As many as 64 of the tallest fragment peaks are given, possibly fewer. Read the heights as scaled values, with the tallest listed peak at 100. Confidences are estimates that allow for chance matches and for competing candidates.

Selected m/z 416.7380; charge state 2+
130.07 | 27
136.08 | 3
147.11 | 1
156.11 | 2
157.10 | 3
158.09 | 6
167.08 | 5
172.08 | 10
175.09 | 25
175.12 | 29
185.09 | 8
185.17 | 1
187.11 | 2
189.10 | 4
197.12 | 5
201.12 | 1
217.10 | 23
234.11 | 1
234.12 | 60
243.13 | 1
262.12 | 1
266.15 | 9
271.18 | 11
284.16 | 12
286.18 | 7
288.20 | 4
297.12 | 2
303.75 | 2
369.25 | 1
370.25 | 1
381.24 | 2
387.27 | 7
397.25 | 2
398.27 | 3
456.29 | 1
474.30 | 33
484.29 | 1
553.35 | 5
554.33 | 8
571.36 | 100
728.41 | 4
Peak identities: 571.36 [y5] | 234.12 [a2] | 474.30 [y4] | 175.12 [y1] | 284.16 [internal PSV] | 271.18 [y2-NH3] | 266.15 [internal PSV-H2O] | 185.09 [internal PS] | 554.33 [y5-NH3] | 387.27 [y3] | 286.18 [y5(2+)] | 158.09 [y1-NH3] | 167.08 [internal PS-H2O] | 553.35 [y5-H2O] | 288.20 [y2] | 157.10 [internal PS-CO] | 397.25 [internal PSVL] | 187.11 [internal SV] | 262.12 [b2] | 456.29 [y4-H2O] | 370.25 [y3-NH3]
Plausible peptides:
#1 NFPSVLR 0.99
Modifications: none; Chemical formula: C38H61N11O10; Error: +1.4 ppm; Intensity explained: 72%; Precursor neutral mass: 831.461 Da

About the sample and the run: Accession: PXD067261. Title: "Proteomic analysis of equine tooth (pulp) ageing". The analysed material came from Equus caballus. Sample details: material: dental pulp of cheek tooth; extract: guanidine hydrochloride extract. Proteins were subjected to digestion with trypsin. Instrument of acquisition: Q Exactive HF.